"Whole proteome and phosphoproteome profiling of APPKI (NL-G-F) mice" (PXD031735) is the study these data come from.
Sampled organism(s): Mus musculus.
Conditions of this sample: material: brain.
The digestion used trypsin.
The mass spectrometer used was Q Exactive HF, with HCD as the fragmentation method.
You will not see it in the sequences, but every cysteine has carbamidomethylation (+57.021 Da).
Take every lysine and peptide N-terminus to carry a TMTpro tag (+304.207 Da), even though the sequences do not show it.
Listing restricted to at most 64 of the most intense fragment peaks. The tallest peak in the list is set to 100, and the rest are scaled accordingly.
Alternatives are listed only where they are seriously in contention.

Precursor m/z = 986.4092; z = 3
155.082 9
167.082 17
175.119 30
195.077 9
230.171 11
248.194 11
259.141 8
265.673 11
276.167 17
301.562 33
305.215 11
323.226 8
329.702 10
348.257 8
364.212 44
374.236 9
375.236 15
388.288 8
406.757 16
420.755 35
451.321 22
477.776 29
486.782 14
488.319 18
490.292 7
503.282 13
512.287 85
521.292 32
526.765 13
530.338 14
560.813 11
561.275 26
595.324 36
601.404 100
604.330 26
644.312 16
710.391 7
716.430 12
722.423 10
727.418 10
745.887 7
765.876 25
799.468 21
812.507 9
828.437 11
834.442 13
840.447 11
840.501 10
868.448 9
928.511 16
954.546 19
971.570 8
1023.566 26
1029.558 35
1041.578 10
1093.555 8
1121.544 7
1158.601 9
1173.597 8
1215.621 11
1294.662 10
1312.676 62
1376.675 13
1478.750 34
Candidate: S[Phospho]RQS[Phospho]LNS[Phospho]PS[Phospho]PGETEM[Oxidation]DLLVTR (0.98)
Elemental formula: C103[13C]7H190N30[15N]2O52P4S
Precursor error: +0.1 ppm
Intensity explained: 36%
Backbone bonds with an ion: 8 of 20
Observed mass: 2956.206 Da
Annotation: 175.119 (y1), 259.141 (y2-NH3), 265.673 (b2-H3PO4^2), 276.167 (y2), 305.215 (tag ion), 329.702 (b3-H3PO4^2), 375.236 (y3), 488.319 (y4), 526.765 (b6-H3PO4^2), 530.338 (b2-H3PO4), 601.404 (y5), 716.430 (y6), 799.468 (y7-CH4SO), 928.511 (y8-CH4SO), 1029.558 (y9-CH4SO), 1093.555 (y9), 1158.601 (y10-CH4SO), 1215.621 (y11-CH4SO), 1312.676 (y12-CH4SO), 1376.675 (y12)